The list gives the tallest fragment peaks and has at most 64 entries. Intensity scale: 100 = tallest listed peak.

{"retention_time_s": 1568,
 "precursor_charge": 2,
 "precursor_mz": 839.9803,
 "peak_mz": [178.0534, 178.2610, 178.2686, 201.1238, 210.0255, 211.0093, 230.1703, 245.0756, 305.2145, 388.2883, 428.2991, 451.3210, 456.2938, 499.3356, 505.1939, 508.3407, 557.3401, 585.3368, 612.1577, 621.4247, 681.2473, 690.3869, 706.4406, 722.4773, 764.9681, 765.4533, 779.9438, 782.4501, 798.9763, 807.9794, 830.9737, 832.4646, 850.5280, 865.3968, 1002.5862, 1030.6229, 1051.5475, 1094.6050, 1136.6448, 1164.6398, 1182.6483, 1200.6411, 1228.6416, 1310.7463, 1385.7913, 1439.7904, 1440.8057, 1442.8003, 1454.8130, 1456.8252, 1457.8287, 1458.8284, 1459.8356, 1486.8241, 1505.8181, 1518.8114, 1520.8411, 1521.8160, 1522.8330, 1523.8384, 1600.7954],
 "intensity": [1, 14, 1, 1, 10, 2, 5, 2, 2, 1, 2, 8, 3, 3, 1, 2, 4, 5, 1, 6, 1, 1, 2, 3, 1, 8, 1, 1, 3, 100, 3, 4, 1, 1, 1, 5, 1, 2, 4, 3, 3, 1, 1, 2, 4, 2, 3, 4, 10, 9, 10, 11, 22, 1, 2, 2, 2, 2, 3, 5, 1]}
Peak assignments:
- 807.9794: parent-CH4SO^2
- 451.3210: y1
- 621.4247: y3
- 585.3368: b5
- 1030.6229: y7-CH4SO
- 557.3401: a5
- 456.2938: b4
- 1164.6398: b11-CH4SO
- 830.9737: parent-H2O^2
- 722.4773: y4
- 305.2145: intact tag
- 428.2991: a4
- 1228.6416: b11
- 850.5280: y5
- 690.3869: y9^2
- 1200.6411: a11
- 201.1238: b2
Top hit: ISVREPM(+15.99)QTGIK(+304.21) - 80%; or ISVREP(+15.99)MQTGIK(+304.21) - 10%
Species: Mus musculus

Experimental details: Sample organism: Mus musculus. The sample: material: heart. Digestion enzyme: trypsin. Acquisition: HCD on Orbitrap Fusion Lumos.